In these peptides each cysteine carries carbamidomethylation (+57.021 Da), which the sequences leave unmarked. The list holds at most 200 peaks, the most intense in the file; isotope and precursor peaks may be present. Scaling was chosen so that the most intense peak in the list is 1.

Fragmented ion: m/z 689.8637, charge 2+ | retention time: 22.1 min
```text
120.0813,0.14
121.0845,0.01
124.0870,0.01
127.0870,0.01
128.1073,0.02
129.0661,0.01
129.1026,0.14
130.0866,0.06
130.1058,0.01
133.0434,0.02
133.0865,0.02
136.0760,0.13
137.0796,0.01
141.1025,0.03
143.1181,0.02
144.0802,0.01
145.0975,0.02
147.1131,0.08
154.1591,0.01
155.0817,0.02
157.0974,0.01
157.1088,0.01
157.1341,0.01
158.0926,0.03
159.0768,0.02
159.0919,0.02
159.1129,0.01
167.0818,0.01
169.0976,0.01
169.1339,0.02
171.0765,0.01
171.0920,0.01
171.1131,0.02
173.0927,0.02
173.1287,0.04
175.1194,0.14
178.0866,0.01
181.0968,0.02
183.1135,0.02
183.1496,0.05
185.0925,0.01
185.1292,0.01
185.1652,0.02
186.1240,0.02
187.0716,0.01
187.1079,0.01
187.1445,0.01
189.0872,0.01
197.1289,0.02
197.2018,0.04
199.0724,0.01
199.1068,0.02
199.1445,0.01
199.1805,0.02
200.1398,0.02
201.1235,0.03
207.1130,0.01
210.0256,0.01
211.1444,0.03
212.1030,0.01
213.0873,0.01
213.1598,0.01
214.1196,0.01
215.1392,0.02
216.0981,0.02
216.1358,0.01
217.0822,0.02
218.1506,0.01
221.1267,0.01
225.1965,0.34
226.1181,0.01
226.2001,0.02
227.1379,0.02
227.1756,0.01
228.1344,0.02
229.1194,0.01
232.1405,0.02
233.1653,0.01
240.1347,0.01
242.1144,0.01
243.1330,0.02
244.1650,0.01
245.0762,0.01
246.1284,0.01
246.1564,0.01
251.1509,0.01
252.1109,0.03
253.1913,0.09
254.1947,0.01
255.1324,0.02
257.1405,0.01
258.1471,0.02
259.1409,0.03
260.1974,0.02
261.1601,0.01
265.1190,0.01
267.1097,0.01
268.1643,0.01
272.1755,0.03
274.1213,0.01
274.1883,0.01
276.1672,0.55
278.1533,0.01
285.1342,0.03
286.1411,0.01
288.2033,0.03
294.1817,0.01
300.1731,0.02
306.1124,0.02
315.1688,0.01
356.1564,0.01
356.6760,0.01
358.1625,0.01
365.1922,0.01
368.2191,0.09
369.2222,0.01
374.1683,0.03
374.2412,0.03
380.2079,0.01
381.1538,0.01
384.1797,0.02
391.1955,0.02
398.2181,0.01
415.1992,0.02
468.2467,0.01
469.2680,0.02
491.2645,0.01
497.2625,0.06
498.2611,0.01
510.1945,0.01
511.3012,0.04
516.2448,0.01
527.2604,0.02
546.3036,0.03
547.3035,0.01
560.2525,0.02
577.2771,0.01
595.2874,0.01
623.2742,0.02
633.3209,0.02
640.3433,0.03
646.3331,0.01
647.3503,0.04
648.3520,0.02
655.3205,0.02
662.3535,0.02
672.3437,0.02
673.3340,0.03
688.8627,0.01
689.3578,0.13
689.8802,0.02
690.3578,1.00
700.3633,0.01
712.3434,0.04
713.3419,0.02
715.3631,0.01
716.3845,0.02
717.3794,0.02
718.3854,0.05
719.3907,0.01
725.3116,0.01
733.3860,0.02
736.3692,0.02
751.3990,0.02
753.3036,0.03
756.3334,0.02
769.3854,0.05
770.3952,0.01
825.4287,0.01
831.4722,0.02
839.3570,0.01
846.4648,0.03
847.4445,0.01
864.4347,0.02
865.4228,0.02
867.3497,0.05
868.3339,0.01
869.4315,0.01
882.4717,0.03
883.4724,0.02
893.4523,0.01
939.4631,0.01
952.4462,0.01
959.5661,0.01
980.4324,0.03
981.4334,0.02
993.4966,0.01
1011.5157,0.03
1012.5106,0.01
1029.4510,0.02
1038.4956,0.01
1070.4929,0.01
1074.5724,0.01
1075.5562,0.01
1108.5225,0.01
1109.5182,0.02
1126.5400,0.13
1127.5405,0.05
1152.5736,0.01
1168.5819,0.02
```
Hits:
1. [+26.0157]-ILDEIEEHNIK - moderate
Ions assigned: 147.1131 y1; 260.1974 y2; 374.2412 y3; 511.3012 y4; 640.3433 y5; 769.3854 y6; 882.4717 y7; 1011.5157 y8; 1126.5400 y9; 253.1913 b2; 368.2191 b3; 497.2625 b4; 129.1026 y1-H2O; 130.0866 y1-NH3; 993.4966 y8-H2O; 1108.5225 y9-H2O; 1109.5182 y9-NH3; 225.1965 a2; 469.2680 a4; 358.1625 LDE internal; 365.1922 HNI internal; 381.1538 EHN internal; 510.1945 EEHN internal; 130.1058 y1-H2O iso1; 226.2001 a2 iso1; 254.1947 b2 iso1; 369.2222 b3 iso1; 498.2611 b4 iso1; 770.3952 y6 iso1; 883.4724 y7 iso1; 1012.5106 y8 iso1; 1127.5405 y9 iso1

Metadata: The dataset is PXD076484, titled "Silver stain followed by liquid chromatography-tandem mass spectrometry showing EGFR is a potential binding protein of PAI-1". Sample: Homo sapiens. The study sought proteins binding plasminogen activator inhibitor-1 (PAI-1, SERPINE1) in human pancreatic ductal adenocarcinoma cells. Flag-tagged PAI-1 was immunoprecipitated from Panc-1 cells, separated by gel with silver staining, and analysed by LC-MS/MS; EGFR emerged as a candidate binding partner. Proteins were proteolysed with trypsin. Acquired on Q Exactive Plus with HCD.